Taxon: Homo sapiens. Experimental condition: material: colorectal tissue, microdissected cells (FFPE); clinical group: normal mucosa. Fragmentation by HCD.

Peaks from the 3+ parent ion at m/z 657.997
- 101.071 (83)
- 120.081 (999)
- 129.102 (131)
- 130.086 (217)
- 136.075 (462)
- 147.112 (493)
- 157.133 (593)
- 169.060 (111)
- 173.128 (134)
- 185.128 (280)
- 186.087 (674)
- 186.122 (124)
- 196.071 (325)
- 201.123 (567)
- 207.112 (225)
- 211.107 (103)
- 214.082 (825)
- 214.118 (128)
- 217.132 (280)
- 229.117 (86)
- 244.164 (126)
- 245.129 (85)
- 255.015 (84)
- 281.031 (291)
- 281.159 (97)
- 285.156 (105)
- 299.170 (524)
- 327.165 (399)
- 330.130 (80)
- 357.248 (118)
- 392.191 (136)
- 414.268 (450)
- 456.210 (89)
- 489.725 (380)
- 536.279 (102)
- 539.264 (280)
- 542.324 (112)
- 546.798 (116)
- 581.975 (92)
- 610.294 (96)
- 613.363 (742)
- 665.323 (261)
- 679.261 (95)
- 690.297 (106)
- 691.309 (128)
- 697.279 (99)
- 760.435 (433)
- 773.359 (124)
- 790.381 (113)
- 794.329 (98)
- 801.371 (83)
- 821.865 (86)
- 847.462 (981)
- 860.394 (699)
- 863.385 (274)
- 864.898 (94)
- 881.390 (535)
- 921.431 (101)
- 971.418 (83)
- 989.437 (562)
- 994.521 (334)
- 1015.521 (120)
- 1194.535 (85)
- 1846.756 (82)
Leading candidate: ALDVHESEPFSFAQGPLK (confident)
PTMs: none
Neutral mass: 1970.969 Da
Explained peaks:
- 101.071 (83) = Imm-Q
- 120.081 (999) = Imm-F
- 129.102 (131) = y1-H2O
- 130.086 (217) = y1-NH3
- 136.075 (462) = unassigned
- 147.112 (493) = y1
- 157.133 (593) = a2
- 169.060 (111) = unassigned
- 173.128 (134) = unassigned
- 185.128 (280) = b2
- 186.087 (674) = internal QG
- 186.122 (124) = unassigned
- 196.071 (325) = unassigned
- 201.123 (567) = internal LD-CO
- 207.112 (225) = unassigned
- 211.107 (103) = unassigned
- 214.082 (825) = unassigned
- 214.118 (128) = unassigned
- 217.132 (280) = internal PF-CO
- 229.117 (86) = internal LD
- 244.164 (126) = unassigned
- 245.129 (85) = internal PF
- 255.015 (84) = unassigned
- 281.031 (291) = unassigned
- 281.159 (97) = unassigned
- 285.156 (105) = unassigned
- 299.170 (524) = unassigned
- 327.165 (399) = unassigned
- 330.130 (80) = unassigned
- 357.248 (118) = y3
- 392.191 (136) = unassigned
- 414.268 (450) = y4
- 456.210 (89) = unassigned
- 489.725 (380) = b9²⁺
- 536.279 (102) = b5
- 539.264 (280) = unassigned
- 542.324 (112) = y5
- 546.798 (116) = unassigned
- 581.975 (92) = unassigned
- 610.294 (96) = unassigned
- 613.363 (742) = y6
- 665.323 (261) = b6
- 679.261 (95) = unassigned
- 690.297 (106) = unassigned
- 691.309 (128) = unassigned
- 697.279 (99) = unassigned
- 760.435 (433) = y7
- 773.359 (124) = unassigned
- 790.381 (113) = unassigned
- 794.329 (98) = unassigned
- 801.371 (83) = unassigned
- 821.865 (86) = unassigned
- 847.462 (981) = y8
- 860.394 (699) = unassigned
- 863.385 (274) = b8-H2O
- 864.898 (94) = unassigned
- 881.390 (535) = b8
- 921.431 (101) = unassigned
- 971.418 (83) = unassigned
- 989.437 (562) = unassigned
- 994.521 (334) = y9
- 1015.521 (120) = unassigned
- 1194.535 (85) = b11-H2O
- 1846.756 (82) = unassigned